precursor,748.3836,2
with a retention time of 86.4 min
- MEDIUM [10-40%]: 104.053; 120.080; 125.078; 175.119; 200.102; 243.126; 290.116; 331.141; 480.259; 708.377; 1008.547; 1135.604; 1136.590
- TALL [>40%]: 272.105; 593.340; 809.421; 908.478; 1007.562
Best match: GTMAQVVTDLTGFR [99%]
Error: +1.7 ppm
Share of listed intensity explained: 88%
Protein: DNA translocase FtsK (ftsK, P64166)
Location: 118-131
Precursor neutral mass: 1494.753 Da
Annotation: 104.053 = M immonium | 120.080 = F immonium | 175.119 = y1 | 200.102 = int AQ | 272.105 = b3-H2O | 290.116 = b3 | 331.141 = int MAQ | 480.259 = y4 | 593.340 = y5 | 708.377 = y6 | 809.421 = y7 | 908.478 = y8 | 1007.562 = y9 | 1135.604 = y10

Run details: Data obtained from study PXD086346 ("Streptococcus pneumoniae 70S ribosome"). This sample is of Streptococcus pneumoniae TIGR4 origin. Sample conditions: strain: TIGR4; material: purified 70S ribosome; genotype: wild type; extract: in-gel trypsin digest, three gel slices. The peptides come from proteins digested with trypsin. Data were collected on Q Exactive HF.